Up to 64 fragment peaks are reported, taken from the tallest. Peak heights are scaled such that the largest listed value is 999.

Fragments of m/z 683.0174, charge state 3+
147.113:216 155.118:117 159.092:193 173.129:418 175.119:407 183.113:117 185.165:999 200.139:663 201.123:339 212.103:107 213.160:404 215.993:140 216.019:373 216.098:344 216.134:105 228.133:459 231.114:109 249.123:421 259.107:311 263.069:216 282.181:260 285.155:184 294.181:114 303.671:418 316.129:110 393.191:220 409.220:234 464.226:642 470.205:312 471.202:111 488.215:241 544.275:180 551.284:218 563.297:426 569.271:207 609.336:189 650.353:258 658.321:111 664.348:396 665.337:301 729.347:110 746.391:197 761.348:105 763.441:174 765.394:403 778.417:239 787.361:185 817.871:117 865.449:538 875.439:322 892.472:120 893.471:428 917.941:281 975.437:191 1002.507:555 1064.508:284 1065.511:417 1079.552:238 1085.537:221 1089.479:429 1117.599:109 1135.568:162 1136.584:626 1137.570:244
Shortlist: {"LVSIIDDAAM(+15.99)HSGQAIYAR": 0.90}
Mods: oxidation on M10
Monoisotopic mass: 2046.0204 Da
Mass error: +4.9 ppm
Share of listed intensity explained: 23%
Backbone bonds with an ion: 8 of 18
Protein's organism: Streptococcus mutans
Precursor neutral mass: 2046.030 Da
Residues whose order the peaks leave open: L1-V2, S3-I4, D6-M10, G13-I16, Y17-A18
Identified fragments: y1 at 175.119, a2 at 185.165, b2 at 213.160, b3-H2O at 282.181, y3 at 409.220, y14-CH4SO++ at 729.347, y14++ at 761.348, y7 at 778.417, y15++ at 817.871, y8 at 865.449, y17++ at 917.941, y9 at 1002.507
Probably co-isolated: TNM(+15.99)DEFAMGGSTENSYFK/3 at m/z 682.28, with y1 at 147.113, b2 at 216.098, y2 at 294.181, y4 at 544.275, y5 at 658.321, y6 at 787.361, y8 at 975.437, y10 at 1089.479

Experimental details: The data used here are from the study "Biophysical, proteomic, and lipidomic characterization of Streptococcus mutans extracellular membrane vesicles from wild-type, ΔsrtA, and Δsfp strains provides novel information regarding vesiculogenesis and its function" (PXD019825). Source species: Streptococcus mutans serotype C. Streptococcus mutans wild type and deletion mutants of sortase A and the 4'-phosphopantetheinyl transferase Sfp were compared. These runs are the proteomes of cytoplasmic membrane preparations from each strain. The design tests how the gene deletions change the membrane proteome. Sample conditions: material: cytoplasmic membrane; medium: Terleckyj defined medium; genotype: wild type. The sample was digested using trypsin. Which instrument? Q Exactive HF.